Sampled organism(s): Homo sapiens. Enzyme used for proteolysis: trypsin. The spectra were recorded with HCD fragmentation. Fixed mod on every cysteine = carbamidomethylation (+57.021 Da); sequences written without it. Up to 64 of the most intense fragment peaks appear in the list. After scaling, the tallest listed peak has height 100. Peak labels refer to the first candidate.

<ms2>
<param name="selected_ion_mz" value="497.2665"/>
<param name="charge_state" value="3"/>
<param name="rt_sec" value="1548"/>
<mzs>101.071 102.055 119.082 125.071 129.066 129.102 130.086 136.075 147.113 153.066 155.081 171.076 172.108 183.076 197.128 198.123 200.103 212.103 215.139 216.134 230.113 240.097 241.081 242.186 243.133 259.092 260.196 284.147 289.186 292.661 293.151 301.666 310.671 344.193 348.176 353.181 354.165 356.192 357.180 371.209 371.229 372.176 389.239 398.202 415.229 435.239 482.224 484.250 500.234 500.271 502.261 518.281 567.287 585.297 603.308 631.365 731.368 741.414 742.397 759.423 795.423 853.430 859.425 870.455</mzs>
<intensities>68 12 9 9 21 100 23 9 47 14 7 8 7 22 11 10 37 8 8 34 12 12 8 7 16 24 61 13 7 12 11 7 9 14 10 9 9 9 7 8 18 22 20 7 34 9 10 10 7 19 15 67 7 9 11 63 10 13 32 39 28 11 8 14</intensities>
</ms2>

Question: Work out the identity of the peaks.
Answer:
mz,ion
147.11,y1+ +K
260.20,y2+ +L
389.24,y3+ +E
518.28,y4+ +E
631.37,y5+ +I
759.42,y6+ +Q
216.13,b2+ +SK
344.19,b3+ +Q
415.23,b4+ +A
502.26,b5+ +S
603.31,b6+ +T
731.37,b7+ +Q
859.43,b8+ +Q
129.10,y1-H2O+
130.09,y1-NH3+
242.19,y2-H2O+
371.23,y3-H2O+
500.27,y4-H2O+
741.41,y6-H2O+
742.40,y6-NH3+
371.21,y6-H2O++
870.46,y7-NH3+
435.24,y7-H2O++
198.12,b2-H2O+
398.20,b4-NH3+
484.25,b5-H2O+
585.30,b6-H2O+
293.15,b6-H2O++
357.18,b7-H2O++
172.11,int. QA-CO
200.10,int. QA
212.10,int. TQ-H2O
215.14,int. IE-CO
230.11,int. TQ
241.08,int. EE-H2O
243.13,int. IE
259.09,int. EE
354.17,int. IEE-H2O
372.18,int. IEE
500.23,int. QIEE
101.07,Q immonium
102.06,E immonium

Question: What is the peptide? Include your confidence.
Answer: SKQASTQQIEELK
Probability correct: 99%

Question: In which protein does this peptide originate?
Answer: Myosin-8 (MYH8, P13535), residues 1307 to 1319.